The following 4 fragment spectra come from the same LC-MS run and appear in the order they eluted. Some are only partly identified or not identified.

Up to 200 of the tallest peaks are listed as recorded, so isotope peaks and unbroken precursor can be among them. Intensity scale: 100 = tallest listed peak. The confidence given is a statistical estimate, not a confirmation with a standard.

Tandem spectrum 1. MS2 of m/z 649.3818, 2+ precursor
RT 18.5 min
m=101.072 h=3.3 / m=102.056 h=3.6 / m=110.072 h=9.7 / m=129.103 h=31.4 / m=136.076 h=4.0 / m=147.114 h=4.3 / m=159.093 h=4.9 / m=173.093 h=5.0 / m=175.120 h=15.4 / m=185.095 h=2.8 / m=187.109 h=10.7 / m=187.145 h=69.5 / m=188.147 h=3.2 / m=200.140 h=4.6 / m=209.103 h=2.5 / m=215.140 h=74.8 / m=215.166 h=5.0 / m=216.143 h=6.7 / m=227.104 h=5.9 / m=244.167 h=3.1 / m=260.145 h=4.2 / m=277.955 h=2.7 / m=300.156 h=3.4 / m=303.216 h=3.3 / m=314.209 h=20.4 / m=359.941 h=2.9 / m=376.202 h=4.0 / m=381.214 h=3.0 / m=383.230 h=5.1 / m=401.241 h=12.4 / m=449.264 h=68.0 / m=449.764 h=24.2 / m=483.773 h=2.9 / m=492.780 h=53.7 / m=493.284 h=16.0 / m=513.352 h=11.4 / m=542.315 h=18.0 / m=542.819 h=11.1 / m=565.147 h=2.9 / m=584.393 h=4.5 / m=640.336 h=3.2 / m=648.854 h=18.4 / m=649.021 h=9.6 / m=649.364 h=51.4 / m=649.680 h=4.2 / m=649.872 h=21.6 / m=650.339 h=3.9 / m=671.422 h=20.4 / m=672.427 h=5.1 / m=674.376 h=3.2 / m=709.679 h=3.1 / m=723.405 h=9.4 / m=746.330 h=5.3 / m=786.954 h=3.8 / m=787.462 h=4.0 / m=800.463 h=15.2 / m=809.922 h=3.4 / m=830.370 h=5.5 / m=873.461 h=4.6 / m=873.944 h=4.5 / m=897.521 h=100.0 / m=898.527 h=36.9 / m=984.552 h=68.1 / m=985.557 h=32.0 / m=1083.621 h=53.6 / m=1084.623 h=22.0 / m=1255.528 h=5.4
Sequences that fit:
* TIVSPESAPIKR 0.99
PTMs: none | Elemental formula: C57H100N16O18 | Stretches of unproven order: T1-I2, P9-I10
Ions assigned: 102.056 [Imm-E]; 175.120 [y_1]; 185.095 [internal-SP]; 187.109 [internal-VS]; 187.145 [a_2]; 188.147 [a_2 isotope]; 215.140 [b_2]; 216.143 [b_2 isotope]; 227.104 [internal-PE]; 303.216 [y_2]; 314.209 [b_3]; 383.230 [b_4-18]; 401.241 [b_4]; 449.264 [y_8^2]; 449.764 [y_8^2 isotope]; 483.773 [y_9-18^2]; 492.780 [y_9^2]; 493.284 [y_9^2 isotope]; 513.352 [y_4]; 542.315 [y_10^2]; 542.819 [y_10^2 isotope]; 584.393 [y_5]; 671.422 [y_6]; 672.427 [y_6 isotope]; 800.463 [y_7]; 897.521 [y_8]; 898.527 [y_8 isotope]; 984.552 [y_9]; 985.557 [y_9 isotope]; 1083.621 [y_10]; 1084.623 [y_10 isotope]

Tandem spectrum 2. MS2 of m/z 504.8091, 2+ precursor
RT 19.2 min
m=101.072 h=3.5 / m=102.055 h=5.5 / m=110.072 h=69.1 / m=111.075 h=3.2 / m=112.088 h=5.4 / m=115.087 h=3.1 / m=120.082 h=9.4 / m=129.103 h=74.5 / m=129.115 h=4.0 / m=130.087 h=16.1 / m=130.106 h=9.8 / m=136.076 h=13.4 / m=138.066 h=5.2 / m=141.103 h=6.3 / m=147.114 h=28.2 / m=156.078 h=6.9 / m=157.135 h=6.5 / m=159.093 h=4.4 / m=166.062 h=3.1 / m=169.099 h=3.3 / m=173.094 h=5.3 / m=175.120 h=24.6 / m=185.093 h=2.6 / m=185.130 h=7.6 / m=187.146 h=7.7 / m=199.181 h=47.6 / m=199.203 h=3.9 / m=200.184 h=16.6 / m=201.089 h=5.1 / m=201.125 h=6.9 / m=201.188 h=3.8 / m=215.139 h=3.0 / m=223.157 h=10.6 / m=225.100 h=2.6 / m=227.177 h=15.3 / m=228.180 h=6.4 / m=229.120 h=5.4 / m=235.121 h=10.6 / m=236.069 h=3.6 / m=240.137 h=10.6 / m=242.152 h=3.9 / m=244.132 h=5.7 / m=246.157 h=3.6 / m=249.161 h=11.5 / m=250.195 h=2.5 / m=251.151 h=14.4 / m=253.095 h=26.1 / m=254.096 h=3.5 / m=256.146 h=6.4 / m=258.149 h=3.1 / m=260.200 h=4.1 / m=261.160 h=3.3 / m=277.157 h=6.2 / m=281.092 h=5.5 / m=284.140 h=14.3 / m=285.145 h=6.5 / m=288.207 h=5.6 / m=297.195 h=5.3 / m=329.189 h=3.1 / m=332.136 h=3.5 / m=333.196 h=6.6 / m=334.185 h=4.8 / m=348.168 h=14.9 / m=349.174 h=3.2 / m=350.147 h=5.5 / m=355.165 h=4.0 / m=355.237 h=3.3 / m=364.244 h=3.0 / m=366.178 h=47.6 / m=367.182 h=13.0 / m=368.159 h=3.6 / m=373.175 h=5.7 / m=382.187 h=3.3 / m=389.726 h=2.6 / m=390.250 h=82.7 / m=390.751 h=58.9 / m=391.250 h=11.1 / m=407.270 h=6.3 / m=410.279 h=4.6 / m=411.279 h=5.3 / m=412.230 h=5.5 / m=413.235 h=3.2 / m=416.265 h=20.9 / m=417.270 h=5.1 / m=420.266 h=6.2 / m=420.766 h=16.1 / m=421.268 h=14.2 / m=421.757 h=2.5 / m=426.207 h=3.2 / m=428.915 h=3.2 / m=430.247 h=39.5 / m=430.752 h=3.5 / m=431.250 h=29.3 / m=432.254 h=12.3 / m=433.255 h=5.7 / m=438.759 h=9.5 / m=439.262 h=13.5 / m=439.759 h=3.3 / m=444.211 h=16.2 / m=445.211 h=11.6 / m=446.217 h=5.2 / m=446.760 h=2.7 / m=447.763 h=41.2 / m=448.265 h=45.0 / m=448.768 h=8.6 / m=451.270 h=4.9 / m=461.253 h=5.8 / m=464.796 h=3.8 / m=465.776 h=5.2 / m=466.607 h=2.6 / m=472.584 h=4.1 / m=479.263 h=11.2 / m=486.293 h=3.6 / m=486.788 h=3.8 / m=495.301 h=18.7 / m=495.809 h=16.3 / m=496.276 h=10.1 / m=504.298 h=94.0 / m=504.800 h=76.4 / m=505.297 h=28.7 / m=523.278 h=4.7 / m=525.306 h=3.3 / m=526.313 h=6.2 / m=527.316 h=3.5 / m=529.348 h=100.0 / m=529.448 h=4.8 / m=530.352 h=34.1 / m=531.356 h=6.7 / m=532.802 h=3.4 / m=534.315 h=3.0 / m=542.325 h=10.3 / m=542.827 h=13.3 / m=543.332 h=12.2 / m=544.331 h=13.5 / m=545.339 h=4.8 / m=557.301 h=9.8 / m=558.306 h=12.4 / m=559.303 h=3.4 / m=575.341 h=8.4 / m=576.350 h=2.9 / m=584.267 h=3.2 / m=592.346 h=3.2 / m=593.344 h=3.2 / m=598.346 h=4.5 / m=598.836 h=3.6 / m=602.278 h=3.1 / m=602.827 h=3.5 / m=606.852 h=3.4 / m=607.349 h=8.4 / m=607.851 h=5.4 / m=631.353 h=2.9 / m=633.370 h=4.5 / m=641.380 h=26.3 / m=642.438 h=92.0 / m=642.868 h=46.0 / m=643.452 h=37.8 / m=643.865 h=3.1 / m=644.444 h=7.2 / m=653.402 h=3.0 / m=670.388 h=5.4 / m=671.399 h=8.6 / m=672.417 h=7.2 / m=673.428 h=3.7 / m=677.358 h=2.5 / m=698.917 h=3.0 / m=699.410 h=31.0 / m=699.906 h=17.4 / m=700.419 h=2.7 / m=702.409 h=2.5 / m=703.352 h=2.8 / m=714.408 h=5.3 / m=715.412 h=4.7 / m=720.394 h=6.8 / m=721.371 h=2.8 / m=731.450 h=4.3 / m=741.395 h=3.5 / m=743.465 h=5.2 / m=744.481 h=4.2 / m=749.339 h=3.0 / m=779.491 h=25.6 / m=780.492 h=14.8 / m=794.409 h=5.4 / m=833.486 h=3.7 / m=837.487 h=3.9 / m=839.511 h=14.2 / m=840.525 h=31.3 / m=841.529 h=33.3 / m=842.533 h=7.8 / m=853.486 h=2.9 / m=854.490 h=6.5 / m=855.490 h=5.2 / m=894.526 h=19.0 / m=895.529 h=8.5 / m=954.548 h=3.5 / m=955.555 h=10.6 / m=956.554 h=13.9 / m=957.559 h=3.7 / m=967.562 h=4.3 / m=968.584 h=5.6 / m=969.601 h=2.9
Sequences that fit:
* IDHLLQLR selected as M+1 0.99
PTMs: none | Elemental formula: C45H78N14O12 | Stretches of unproven order: none
Ions assigned: 101.072 [Imm-Q]; 110.072 [Imm-H]; 111.075 [Imm-H isotope]; 112.088 [Imm-R-17]; 129.115 [Imm-R]; 175.120 [y_1]; 201.125 [a_2]; 229.120 [b_2]; 240.137 [b_4^2]; 288.207 [y_2]; 348.168 [b_3-18]; 349.174 [b_3-18 isotope]; 355.237 [internal-LLQ]; 366.178 [b_3]; 367.182 [b_3 isotope]; 390.250 [y_6^2]; 390.751 [y_6^2 isotope]; 391.250 [y_6^2 2nd isotope]; 416.265 [y_3]; 417.270 [y_3 isotope]; 438.759 [y_7-18^2]; 439.262 [y_7-18^2 isotope]; 447.763 [y_7^2]; 448.265 [y_7^2 isotope]; 448.768 [y_7^2 2nd isotope]; 451.270 [a_4]; 461.253 [b_4-18]; 479.263 [b_4]; 495.301 [prec-18^2]; 529.348 [y_4]; 530.352 [y_4 isotope]; 531.356 [y_4 2nd isotope]; 592.346 [b_5]; 593.344 [b_5 isotope]; 642.438 [y_5]; 702.409 [b_6-18]; 779.491 [y_6]; 780.492 [y_6 isotope]; 833.486 [b_7]; 894.526 [y_7]; 895.529 [y_7 isotope]

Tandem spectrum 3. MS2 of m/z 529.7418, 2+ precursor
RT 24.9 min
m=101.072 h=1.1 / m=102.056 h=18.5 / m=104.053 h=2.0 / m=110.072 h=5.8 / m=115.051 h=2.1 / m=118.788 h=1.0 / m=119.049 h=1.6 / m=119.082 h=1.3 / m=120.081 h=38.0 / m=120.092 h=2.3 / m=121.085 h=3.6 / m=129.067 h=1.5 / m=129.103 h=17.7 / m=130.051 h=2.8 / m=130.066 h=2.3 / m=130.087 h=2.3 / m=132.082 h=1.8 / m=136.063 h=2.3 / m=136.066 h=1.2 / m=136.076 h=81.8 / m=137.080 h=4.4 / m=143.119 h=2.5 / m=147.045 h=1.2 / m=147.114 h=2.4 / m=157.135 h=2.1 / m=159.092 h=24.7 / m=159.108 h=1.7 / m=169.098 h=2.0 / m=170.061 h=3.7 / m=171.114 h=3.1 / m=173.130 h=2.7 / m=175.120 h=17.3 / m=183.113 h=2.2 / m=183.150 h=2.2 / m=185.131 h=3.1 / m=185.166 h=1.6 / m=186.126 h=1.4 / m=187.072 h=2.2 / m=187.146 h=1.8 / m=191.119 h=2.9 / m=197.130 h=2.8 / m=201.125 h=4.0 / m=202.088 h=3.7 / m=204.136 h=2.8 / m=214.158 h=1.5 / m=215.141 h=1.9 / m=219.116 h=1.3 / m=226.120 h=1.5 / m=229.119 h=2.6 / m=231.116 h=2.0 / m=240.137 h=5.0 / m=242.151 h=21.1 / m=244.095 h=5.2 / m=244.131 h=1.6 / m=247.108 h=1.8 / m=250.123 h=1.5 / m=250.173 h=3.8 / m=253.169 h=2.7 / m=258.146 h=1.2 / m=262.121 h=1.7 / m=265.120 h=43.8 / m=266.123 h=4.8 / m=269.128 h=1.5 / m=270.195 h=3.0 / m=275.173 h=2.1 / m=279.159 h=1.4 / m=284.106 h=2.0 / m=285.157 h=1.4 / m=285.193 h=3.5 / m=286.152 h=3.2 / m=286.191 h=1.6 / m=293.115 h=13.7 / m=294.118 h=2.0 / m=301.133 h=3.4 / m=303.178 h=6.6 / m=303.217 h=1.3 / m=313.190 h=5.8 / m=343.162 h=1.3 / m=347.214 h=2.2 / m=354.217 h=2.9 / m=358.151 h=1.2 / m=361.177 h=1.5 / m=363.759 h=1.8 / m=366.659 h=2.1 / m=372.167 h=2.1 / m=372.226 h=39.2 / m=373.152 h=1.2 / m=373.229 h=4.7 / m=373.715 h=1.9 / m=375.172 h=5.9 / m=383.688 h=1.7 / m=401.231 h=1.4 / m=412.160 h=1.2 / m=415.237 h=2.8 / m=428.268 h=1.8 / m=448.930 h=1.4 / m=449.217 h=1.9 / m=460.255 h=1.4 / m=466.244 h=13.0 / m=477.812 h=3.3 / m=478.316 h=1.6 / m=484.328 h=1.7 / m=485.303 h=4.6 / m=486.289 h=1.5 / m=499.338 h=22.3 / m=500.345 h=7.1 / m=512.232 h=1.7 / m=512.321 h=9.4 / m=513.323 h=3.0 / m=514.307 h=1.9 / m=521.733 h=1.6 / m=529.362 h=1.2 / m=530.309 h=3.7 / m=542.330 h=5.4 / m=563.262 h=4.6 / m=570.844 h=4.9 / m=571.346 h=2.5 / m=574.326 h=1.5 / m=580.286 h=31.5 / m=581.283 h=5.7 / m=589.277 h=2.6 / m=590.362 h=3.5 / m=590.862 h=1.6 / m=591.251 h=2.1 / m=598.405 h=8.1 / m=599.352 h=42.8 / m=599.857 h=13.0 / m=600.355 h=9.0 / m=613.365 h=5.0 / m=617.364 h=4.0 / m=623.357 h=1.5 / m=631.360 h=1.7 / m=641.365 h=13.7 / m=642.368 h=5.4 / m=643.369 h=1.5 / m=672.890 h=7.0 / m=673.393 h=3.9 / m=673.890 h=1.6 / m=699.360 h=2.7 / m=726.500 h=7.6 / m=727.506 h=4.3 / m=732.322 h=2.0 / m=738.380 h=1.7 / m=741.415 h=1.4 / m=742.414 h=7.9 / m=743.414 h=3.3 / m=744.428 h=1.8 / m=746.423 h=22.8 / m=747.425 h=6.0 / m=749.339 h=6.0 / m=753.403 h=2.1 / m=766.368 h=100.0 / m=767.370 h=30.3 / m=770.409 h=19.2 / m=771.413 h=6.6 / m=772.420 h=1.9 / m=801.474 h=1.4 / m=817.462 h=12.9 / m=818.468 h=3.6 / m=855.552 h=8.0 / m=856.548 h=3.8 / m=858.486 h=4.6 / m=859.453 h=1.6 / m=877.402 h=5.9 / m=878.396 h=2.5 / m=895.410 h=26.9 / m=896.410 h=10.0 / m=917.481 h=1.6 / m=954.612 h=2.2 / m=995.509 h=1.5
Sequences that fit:
* YEWNYQR 0.99
PTMs: none | Elemental formula: C49H63N13O14 | Stretches of unproven order: none
Ions assigned: 101.072 [Imm-Q]; 102.056 [Imm-E]; 136.076 [Imm-Y]; 137.080 [Imm-Y isotope]; 159.092 [Imm-W]; 175.120 [y_1]; 265.120 [a_2]; 266.123 [a_2 isotope]; 286.152 [y_2-17]; 293.115 [b_2]; 294.118 [b_2 isotope]; 301.133 [internal-WN]; 303.178 [y_2]; 375.172 [y_5-17^2]; 383.688 [y_5^2]; 449.217 [y_3-17]; 466.244 [y_3]; 563.262 [y_4-17]; 580.286 [y_4]; 749.339 [y_5-17]; 766.368 [y_5]; 767.370 [y_5 isotope]; 877.402 [y_6-18]; 895.410 [y_6]; 896.410 [y_6 isotope]

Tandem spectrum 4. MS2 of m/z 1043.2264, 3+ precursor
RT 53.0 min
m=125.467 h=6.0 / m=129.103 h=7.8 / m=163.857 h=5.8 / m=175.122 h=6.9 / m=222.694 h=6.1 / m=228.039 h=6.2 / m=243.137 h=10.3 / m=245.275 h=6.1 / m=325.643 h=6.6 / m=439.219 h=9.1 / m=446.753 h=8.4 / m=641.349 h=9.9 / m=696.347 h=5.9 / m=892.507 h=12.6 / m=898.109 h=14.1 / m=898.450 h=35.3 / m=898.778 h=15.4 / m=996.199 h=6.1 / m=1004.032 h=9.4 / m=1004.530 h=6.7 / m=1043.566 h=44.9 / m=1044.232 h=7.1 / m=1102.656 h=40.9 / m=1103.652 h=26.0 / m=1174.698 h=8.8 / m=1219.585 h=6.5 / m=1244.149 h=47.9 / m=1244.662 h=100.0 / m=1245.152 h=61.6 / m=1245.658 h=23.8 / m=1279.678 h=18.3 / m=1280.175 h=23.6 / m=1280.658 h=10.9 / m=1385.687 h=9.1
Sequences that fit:
* ELVDLAPGDVIPLDQEVEAPLPVFVGAFR plus a sodium ion in place of a proton (+21.982 Da), site not determined 0.40
* something unlisted 0.60
Ions assigned: 175.122 [y_1]; 243.137 [b_2]; 439.219 [b_4-18]; 446.753 [y_8^2]; 641.349 [b_6]; 892.507 [y_8]; 898.450 [y_16^2]; 1102.656 [y_10]; 1103.652 [y_10 isotope]; 1244.149 [y_23^2]; 1244.662 [y_23^2 isotope]; 1245.152 [y_23^2 2nd isotope]; 1245.658 [y_23^2 3rd isotope]; 1279.678 [y_24^2]; 1280.175 [y_24^2 isotope]

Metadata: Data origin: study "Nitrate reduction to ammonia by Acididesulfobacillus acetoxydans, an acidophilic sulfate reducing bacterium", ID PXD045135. The sample was prepared from Acididesulfobacillus acetoxydans. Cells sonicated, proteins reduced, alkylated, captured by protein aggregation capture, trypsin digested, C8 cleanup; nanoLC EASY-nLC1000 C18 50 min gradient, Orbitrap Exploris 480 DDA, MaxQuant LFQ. Conditions of this sample: strain: DSM 29876; material: cells; medium: anoxic basal medium with glycerol and yeast extract; time: mid-exponential phase; treatment: nitrate as electron acceptor (20 mM nitrate). The protease used was trypsin. MS2 spectra: HCD, acquired on Orbitrap Exploris 480.